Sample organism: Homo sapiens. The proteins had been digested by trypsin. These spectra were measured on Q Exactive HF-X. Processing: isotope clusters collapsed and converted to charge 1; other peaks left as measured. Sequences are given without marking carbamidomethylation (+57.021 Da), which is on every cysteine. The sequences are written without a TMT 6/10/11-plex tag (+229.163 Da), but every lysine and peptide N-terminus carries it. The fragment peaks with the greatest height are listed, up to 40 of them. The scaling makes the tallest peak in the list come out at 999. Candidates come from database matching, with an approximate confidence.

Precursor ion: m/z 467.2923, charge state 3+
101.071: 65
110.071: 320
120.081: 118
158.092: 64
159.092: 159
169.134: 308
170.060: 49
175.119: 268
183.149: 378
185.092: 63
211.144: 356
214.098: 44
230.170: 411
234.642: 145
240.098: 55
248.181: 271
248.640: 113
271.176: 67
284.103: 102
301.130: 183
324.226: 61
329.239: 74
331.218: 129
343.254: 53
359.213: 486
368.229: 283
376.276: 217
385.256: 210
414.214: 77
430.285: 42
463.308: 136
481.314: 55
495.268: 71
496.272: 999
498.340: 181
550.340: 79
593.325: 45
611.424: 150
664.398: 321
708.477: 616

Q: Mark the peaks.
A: 175.12 y1 +R, 385.26 y3 +PI, 498.34 y4 +L, 611.42 y5 +L, 708.48 y6 +P, 359.21 b1 +E, 496.27 b2 +H, 248.64 b2^2+, 593.33 b3 +P, 158.09 y1-NH3, 271.18 y2-NH3, 368.23 y3-NH3, 481.31 y4-NH3, 331.22 a1, 183.15 internal PL-CO, 211.14 internal PL, 324.23 internal PLL, 110.07 Imm-H, 230.17 intact tag

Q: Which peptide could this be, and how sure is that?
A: EHPVPLLPIR
Chance of being right: 99%

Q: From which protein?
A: Hematopoietic lineage cell-specific protein (HCLS1, P14317), residues 322 to 331.

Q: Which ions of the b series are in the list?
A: b1, b2 and b3.

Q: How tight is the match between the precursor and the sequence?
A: Taking 467.2923 as the calculated m/z, the error equals 0.0 ppm.

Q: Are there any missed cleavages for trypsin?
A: Count: 0.